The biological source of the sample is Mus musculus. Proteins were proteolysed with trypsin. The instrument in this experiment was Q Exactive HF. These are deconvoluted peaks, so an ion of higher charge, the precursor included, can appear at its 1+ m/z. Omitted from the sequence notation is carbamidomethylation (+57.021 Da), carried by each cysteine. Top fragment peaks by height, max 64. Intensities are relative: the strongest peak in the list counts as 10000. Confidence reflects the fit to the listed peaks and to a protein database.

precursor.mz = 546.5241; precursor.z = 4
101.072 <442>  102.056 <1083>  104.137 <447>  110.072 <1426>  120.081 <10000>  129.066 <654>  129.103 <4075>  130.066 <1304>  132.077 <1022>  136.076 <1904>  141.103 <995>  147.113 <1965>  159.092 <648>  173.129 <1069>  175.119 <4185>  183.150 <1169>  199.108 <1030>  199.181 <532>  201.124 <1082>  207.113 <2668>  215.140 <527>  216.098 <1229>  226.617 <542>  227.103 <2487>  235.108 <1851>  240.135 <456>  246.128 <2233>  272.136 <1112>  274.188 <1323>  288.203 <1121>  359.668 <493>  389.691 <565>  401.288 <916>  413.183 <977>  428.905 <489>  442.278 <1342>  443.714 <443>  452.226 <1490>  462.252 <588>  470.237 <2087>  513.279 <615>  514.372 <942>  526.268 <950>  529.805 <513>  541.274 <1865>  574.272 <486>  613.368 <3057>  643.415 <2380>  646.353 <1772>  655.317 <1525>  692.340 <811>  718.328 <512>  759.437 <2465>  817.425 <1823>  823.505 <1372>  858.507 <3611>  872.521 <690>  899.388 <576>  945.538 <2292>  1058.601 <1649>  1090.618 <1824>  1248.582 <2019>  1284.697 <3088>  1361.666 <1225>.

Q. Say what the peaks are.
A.
y1	175.119
y10	1284.697
y6	759.437
b4	470.237
b5	541.274
y5	646.353
y8	1058.601
b6	655.317
b4-H2O	452.226
b2	272.136
immonium E	102.056
internal-PEW	413.183
internal-PEWI	526.268
y7	872.521
immonium W	159.092
a5	513.279
b8	899.388
b4-H2O^2	226.617
y8^2	529.805
y10^3	428.905

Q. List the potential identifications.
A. RDPTANEDPEWILVEKDR
Confidence: 0.99